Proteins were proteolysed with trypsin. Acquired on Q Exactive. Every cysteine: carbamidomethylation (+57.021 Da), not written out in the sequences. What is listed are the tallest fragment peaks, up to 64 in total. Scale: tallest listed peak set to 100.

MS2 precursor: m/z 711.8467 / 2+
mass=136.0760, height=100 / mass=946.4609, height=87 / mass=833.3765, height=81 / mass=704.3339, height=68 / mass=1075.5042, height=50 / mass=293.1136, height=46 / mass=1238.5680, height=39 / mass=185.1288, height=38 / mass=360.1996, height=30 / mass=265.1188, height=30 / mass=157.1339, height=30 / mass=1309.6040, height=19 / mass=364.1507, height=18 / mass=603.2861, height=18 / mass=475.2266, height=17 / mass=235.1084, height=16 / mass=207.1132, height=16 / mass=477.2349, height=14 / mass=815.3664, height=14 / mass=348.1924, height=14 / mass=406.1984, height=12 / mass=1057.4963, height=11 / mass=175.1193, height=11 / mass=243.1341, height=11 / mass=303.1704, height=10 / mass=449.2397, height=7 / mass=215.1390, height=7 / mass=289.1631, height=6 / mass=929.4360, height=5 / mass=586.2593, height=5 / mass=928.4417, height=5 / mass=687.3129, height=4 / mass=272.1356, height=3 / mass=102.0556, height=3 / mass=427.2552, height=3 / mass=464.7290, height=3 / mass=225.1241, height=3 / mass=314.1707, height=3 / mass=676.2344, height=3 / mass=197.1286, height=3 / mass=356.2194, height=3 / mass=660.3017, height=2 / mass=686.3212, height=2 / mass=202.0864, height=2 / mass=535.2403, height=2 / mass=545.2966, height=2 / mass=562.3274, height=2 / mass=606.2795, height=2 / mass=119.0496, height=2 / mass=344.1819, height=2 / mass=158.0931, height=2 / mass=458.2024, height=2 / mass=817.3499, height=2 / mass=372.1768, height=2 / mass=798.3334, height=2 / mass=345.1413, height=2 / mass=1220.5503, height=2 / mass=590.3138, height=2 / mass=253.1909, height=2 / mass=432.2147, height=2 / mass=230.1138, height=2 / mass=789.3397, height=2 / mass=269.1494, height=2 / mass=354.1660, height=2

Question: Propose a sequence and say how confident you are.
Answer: IAYELETQDANR (almost certain, 99%)

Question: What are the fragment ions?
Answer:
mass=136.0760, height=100 [Imm-Y] / mass=946.4609, height=87 [y8] / mass=833.3765, height=81 [y7] / mass=704.3339, height=68 [y6] / mass=1075.5042, height=50 [y9] / mass=293.1136, height=46 [internal YE] / mass=1238.5680, height=39 [y10] / mass=185.1288, height=38 [b2] / mass=360.1996, height=30 [y3] / mass=265.1188, height=30 [internal YE-CO] / mass=157.1339, height=30 [a2] / mass=1309.6040, height=19 [y11] / mass=364.1507, height=18 [internal AYE] / mass=603.2861, height=18 [y5] / mass=475.2266, height=17 [y4] / mass=235.1084, height=16 [internal AY] / mass=207.1132, height=16 [internal AY-CO] / mass=477.2349, height=14 [b4] / mass=815.3664, height=14 [y7-H2O] / mass=348.1924, height=14 [b3] / mass=406.1984, height=12 [internal YEL] / mass=1057.4963, height=11 [y9-H2O] / mass=175.1193, height=11 [y1] / mass=243.1341, height=11 [internal EL] / mass=303.1704, height=10 [?] / mass=449.2397, height=7 [a4] / mass=215.1390, height=7 [internal EL-CO] / mass=289.1631, height=6 [y2] / mass=929.4360, height=5 [y8-NH3] / mass=586.2593, height=5 [y5-NH3] / mass=928.4417, height=5 [y8-H2O] / mass=687.3129, height=4 [y6-NH3] / mass=272.1356, height=3 [y2-NH3] / mass=102.0556, height=3 [Imm-E] / mass=427.2552, height=3 [?] / mass=464.7290, height=3 [y8-H2O++] / mass=225.1241, height=3 [internal EL-H2O] / mass=314.1707, height=3 [?] / mass=676.2344, height=3 [?] / mass=197.1286, height=3 [?] / mass=356.2194, height=3 [?] / mass=660.3017, height=2 [?] / mass=686.3212, height=2 [y6-H2O] / mass=202.0864, height=2 [?] / mass=535.2403, height=2 [internal YELE] / mass=545.2966, height=2 [?] / mass=562.3274, height=2 [a5] / mass=606.2795, height=2 [?] / mass=119.0496, height=2 [?] / mass=344.1819, height=2 [internal LET] / mass=158.0931, height=2 [y1-NH3] / mass=458.2024, height=2 [y4-NH3] / mass=817.3499, height=2 [?] / mass=372.1768, height=2 [internal ELE] / mass=798.3334, height=2 [?] / mass=345.1413, height=2 [internal TQD] / mass=1220.5503, height=2 [y10-H2O] / mass=590.3138, height=2 [b5] / mass=253.1909, height=2 [?] / mass=432.2147, height=2 [?] / mass=230.1138, height=2 [internal TQ] / mass=789.3397, height=2 [?] / mass=269.1494, height=2 [?] / mass=354.1660, height=2 [internal ELE-H2O]

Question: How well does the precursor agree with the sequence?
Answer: A theoretical m/z of 711.8466 puts the error at +0.1 ppm.

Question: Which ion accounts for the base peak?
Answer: The annotation at m/z 136.0760 is Imm-Y, which stands for the immonium ion of tyrosine.

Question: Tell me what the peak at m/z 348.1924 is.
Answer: The peak at m/z 348.1924 is the ion b3, which here means the first 3 residues (IAY), charge 1+.

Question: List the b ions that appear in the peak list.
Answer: b2, b3, b4 and b5.